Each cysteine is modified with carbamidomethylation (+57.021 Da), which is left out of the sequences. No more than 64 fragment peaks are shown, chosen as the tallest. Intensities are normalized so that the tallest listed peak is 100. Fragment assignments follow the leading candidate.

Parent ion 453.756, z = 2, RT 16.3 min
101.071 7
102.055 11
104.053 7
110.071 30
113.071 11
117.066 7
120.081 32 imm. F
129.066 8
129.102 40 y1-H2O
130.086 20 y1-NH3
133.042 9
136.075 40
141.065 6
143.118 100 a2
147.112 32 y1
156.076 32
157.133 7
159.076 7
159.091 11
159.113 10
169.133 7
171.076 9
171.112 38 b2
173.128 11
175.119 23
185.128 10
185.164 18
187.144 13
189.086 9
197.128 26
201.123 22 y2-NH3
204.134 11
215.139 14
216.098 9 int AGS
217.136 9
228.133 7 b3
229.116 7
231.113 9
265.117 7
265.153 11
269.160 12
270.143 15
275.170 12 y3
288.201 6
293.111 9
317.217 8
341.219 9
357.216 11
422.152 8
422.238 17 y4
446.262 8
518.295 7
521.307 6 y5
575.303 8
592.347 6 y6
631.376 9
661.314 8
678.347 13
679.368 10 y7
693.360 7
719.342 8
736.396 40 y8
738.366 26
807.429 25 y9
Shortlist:
* VAGSAVFGAK [99%]
Theoretical neutral mass: 905.4971 Da
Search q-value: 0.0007
Measured neutral mass: 905.497 Da
Cleavage: one end was not made by the enzyme

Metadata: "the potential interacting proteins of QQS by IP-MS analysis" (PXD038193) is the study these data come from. Taxon: Arabidopsis thaliana. Anthers at flower stages 12-15 were collected; proteins were immunoprecipitated via the FLAG or GFP tag and analysed by LC-MS/MS on an LTQ instrument. Recorded for this sample: material: anthers; time: flower stage 12-15; genotype: QQS overexpression (35S:QQS-Flag); extract: anti-FLAG immunoprecipitation. Proteins were cut into peptides with trypsin. Peptides were fragmented with HCD and the spectra were recorded on LTQ.